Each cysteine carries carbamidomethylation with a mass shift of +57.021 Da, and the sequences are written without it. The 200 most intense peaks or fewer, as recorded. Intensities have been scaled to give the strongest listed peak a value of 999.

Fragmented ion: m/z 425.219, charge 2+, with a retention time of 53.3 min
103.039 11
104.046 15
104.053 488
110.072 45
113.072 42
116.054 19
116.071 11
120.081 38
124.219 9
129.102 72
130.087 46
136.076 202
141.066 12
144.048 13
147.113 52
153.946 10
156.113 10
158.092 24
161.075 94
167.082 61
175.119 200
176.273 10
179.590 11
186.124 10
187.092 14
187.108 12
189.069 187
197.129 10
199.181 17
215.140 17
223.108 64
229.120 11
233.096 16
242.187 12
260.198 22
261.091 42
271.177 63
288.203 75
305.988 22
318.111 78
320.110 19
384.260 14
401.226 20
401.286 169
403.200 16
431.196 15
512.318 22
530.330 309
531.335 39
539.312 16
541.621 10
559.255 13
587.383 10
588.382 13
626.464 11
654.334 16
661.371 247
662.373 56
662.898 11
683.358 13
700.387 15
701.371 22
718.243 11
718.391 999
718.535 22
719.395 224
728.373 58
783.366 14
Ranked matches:
* MGMEILR: very strong
PTMs: none
Chemical formula: C35H64N10O10S2
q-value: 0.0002
Species: Clostridioides difficile
Stretches of unproven order: none
Peaks accounted for: 104.053 [imm M], 158.092 [y1-NH3], 161.075 [a2], 175.119 [y1], 189.069 [b2], 233.096 [int ME-CO], 261.091 [int ME], 271.177 [y2-NH3], 288.203 [y2], 318.111 [int GME], 320.110 [b3], 384.260 [y3-NH3], 401.286 [y3], 431.196 [int GMEI], 512.318 [y4-H2O], 530.330 [y4], 531.335 [y4 isotope], 661.371 [y5], 662.373 [y5 isotope], 700.387 [y6-H2O], 701.371 [y6-NH3], 718.391 [y6], 719.395 [y6 isotope]

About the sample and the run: Organism of origin: Clostridioides difficile 630. Spore protein pellets in 8 M urea/100 mM NH4HCO3, sonicated, reduced (TCEP), alkylated (iodoacetamide), digested with Lys-C then trypsin, C18 desalted; nLC-1000 coupled to Q Exactive HF, DDA. Experimental condition: strain: 630; material: spores; extract: total spore proteins, urea 8 M. Digestion of the proteins employed trypsin. The peptide ions were fragmented by HCD; the mass spectrometer was Q Exactive HF.